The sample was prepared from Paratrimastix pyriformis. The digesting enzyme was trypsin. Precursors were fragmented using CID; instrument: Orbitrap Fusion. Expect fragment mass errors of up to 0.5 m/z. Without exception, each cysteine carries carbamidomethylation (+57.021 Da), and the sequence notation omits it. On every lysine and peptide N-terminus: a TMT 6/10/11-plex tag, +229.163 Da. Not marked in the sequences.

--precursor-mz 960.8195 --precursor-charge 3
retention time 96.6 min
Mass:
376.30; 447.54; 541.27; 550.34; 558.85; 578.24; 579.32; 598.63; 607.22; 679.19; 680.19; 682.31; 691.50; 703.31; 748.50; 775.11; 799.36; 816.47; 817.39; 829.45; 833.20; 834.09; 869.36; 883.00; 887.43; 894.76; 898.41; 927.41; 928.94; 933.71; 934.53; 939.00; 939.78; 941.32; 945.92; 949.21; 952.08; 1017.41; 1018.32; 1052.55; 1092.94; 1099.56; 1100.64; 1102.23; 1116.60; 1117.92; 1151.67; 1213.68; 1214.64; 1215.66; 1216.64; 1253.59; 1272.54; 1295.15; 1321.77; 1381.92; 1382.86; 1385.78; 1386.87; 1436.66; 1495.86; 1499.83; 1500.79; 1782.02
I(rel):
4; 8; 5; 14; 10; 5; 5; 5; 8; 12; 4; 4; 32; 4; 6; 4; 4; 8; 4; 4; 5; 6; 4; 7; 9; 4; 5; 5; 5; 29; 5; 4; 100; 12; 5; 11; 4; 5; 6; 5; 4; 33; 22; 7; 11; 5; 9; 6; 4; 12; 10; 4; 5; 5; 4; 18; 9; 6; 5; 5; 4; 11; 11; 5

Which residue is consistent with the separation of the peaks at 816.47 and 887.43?
The gap is 70.96, which matches alanine (A), residue mass 71.04.

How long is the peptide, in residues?
Number of residues: 22.

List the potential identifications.
1. M[Oxidation]YYAENVVGLNPANPDAHTMAK 99%

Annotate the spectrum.
939.78 b15(2+), 1099.56 y8, 691.50 y11(2+), 1100.64 y8 isotope, 1381.92 y11, 550.34 y8(2+) or y14-H2O(3+), 679.19 y4, 1215.66 b8, 1499.83 b11, 1500.79 b11 isotope, 1116.60 b7, 558.85 b7(2+), 1216.64 b8 isotope, 887.43 y6, 1382.86 y11 isotope, 447.54 y2, 816.47 y5, 748.50 y12(2+), 1385.78 b10, 1213.68 y9, 1386.87 b10 isotope, 1017.41 b6, 578.24 y3, 1782.02 b14, 1272.54 b9, 817.39 y5 isotope, 680.19 y4 isotope, 1214.64 y9 isotope, 376.30 y1, 1495.86 y12

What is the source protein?
beta-N-acetylhexosaminidase (PAPYR_883, A0ABQ8UT37), residues 639 to 660.

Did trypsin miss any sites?
No, none.

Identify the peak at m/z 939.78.
The peak at m/z 939.78 is assigned to b15(2+), which represents the first 15 residues (MYYAENVVGLNPANP), charge 2+.

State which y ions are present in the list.
y1, y2, y3, y4, y5, y6, y8, y9, y11 and y12.